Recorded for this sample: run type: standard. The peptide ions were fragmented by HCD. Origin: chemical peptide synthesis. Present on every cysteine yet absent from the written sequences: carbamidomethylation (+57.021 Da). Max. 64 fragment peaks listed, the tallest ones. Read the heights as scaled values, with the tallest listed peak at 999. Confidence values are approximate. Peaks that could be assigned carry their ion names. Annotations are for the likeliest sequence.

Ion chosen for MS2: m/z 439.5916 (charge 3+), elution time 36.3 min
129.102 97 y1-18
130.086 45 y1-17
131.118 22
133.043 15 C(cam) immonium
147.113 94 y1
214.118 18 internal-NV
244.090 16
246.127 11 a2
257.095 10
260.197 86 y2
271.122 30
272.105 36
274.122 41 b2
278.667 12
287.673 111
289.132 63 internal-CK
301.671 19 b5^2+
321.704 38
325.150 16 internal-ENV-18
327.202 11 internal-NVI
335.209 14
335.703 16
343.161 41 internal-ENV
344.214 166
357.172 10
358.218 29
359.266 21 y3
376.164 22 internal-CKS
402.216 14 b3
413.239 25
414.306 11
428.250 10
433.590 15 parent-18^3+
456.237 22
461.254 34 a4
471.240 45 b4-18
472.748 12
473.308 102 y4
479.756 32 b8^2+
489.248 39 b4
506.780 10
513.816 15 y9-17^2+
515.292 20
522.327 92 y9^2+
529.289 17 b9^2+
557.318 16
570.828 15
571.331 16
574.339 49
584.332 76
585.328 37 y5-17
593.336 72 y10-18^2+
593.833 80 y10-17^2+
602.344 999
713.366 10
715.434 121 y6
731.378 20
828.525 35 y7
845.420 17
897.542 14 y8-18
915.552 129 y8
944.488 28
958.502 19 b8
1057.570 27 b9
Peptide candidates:
* ICKSLIENVIK [99%]
Mods: only the fixed ones; Monoisotopic mass: 1315.7534 Da; Error: -0.3 ppm; Matched intensity: 45%; Observed mass: 1315.753 Da; Residues whose order the peaks leave open: I1-C2, I6-E7